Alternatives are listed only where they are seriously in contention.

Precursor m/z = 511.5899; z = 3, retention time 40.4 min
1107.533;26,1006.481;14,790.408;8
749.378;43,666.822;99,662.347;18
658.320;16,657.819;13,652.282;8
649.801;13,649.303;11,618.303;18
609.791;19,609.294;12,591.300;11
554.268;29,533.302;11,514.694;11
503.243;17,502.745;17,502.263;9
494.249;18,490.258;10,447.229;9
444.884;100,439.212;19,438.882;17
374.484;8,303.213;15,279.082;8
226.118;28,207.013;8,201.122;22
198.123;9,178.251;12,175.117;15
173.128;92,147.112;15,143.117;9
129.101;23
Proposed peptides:
* TVPQTSEQETEKR, probability 0.99
Modified residues: none
Elemental formula: C62H105N19O26
Monoisotopic mass: 1531.7478 Da
Precursor error: +0.0 ppm
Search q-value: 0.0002
Residues whose order the peaks leave open: T1-V2, S6-E7, T10-E11
Matched peaks: 173.13 -> a2; 175.12 -> y1; 198.12 -> int. PQ-CO; 201.12 -> b2; 226.12 -> int. PQ; 303.21 -> y2; 444.88 -> y11^3; 533.30 -> y4; 554.27 -> y9^2; 609.29 -> y10-H2O^2; 609.79 -> y10-NH3^2; 618.30 -> y10^2; 657.82 -> y11-H2O^2; 658.32 -> y11-NH3^2; 662.35 -> y5; 666.82 -> y11^2; 790.41 -> y6; 1006.48 -> y8; 1107.53 -> y9

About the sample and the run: The enzyme used for digestion was trypsin. How were the ions fragmented? By HCD.